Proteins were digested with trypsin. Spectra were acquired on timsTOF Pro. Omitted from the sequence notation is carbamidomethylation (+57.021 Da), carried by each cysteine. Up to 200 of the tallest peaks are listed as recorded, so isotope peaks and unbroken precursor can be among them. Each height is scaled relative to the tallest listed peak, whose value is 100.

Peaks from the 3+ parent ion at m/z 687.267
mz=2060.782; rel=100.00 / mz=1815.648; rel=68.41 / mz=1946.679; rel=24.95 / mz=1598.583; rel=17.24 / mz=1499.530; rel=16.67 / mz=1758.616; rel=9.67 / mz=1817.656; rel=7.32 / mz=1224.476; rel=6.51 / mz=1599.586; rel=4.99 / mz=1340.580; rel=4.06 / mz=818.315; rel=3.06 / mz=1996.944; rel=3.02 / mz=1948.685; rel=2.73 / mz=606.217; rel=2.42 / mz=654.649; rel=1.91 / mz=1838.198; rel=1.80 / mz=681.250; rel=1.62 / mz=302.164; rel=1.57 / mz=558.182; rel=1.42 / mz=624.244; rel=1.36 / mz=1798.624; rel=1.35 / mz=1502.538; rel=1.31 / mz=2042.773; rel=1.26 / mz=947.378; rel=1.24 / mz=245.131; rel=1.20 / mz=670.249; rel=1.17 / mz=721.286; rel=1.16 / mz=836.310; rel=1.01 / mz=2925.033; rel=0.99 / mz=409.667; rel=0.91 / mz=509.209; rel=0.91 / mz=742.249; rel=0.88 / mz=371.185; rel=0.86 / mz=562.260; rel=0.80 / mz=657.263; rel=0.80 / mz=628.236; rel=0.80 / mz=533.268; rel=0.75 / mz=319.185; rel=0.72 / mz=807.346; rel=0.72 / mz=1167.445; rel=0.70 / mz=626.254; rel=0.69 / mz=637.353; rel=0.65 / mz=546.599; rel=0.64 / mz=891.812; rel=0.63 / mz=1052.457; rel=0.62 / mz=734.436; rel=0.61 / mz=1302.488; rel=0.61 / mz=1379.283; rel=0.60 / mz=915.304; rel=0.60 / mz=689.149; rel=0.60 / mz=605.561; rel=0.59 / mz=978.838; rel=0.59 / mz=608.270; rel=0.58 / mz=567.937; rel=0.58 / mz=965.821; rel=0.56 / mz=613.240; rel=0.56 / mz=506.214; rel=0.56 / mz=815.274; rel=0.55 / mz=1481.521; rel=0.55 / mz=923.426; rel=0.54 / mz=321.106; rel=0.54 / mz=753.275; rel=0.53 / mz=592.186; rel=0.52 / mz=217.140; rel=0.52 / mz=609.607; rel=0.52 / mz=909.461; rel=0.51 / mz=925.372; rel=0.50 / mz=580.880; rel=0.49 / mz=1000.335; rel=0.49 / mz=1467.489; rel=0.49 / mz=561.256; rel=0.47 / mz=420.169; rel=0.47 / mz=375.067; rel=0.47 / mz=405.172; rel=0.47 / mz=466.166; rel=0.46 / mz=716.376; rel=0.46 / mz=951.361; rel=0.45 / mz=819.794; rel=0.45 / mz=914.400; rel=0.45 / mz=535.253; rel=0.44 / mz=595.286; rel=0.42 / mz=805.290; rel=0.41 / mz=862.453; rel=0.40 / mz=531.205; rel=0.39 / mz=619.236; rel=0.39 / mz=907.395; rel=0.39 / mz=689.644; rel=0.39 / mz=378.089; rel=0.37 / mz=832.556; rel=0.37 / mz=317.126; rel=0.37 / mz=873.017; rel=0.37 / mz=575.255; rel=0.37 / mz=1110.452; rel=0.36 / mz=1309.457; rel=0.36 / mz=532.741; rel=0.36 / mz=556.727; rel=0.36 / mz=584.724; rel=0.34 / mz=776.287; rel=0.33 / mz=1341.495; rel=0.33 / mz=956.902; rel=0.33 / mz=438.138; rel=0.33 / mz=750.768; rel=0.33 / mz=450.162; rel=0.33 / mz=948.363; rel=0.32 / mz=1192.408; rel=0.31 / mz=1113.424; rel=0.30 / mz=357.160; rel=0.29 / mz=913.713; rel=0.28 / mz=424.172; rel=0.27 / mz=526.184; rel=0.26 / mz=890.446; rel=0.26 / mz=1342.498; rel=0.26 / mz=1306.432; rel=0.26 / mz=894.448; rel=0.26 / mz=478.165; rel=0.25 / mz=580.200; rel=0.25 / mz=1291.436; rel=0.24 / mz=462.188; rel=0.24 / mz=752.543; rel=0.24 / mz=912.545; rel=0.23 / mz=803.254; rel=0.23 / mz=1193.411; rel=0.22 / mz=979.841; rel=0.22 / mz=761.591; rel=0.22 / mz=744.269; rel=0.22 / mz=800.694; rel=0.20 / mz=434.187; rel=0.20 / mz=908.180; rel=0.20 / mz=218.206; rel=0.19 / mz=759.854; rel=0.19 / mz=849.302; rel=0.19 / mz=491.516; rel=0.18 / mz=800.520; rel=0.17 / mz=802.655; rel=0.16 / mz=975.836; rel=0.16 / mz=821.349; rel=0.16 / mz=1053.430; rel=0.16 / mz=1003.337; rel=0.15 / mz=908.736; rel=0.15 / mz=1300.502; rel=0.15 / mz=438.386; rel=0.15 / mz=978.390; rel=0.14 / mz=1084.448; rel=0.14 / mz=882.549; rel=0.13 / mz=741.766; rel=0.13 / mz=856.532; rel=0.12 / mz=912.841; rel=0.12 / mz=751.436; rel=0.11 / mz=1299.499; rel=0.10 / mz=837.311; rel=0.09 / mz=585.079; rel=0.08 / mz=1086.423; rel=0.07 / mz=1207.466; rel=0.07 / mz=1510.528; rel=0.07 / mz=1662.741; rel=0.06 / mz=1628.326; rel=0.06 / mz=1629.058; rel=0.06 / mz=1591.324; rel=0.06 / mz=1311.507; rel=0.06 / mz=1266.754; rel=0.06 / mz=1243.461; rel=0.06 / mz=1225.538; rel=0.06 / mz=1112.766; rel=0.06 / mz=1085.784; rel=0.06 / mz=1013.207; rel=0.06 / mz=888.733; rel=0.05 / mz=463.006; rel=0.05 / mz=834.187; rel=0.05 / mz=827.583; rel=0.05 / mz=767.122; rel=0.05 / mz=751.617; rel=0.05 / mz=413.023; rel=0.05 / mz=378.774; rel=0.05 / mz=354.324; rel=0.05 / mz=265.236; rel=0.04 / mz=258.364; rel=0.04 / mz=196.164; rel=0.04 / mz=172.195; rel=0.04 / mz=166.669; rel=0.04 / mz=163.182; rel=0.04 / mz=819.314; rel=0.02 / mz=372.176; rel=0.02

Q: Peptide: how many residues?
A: Number of residues: 18.

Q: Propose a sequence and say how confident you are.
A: IMGCVCDGGYEGHDCSSR (prob. 99%)

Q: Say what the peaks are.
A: a2 = 217.140, b2 = 245.131, int(GCV) = 317.126, y7(2+) = 409.667, a4 = 434.187, b4 = 462.188, y4 = 509.209, b5 = 561.256, y5 = 624.244, y12(2+) = 670.249, prec-H2O(3+) = 681.250, b6 = 721.286, y13-NH3(2+) = 741.766, y6-NH3 = 744.269, b14(2+) = 776.287, y7 = 818.315, y7 iso1 = 819.314, b7 = 836.310, b7 iso1 = 837.311, y8 = 947.378, b10 = 1113.424, y10 = 1167.445, y11 = 1224.476, b12 = 1299.499, b12 iso1 = 1300.502, y13-H2O = 1481.521, y13 = 1499.530, y14 = 1598.583, y14 iso1 = 1599.586, y15 = 1758.616, b16 = 1798.624, y16 = 1815.648, y17 = 1946.679

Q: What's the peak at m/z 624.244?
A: The ion y5 gives the peak at m/z 624.244; it corresponds to the last 5 residues (DCSSR), charge 1+.

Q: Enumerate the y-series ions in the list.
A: y4, y5, y7, y8, y10, y11, y12, y13, y14, y15, y16 and y17.

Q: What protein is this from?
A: Tenascin (AM587_10014420, A0A0W8DVT6), residues 383 to 400; it is shared, with other genes numbering 3.

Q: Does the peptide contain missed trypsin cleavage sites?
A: None present.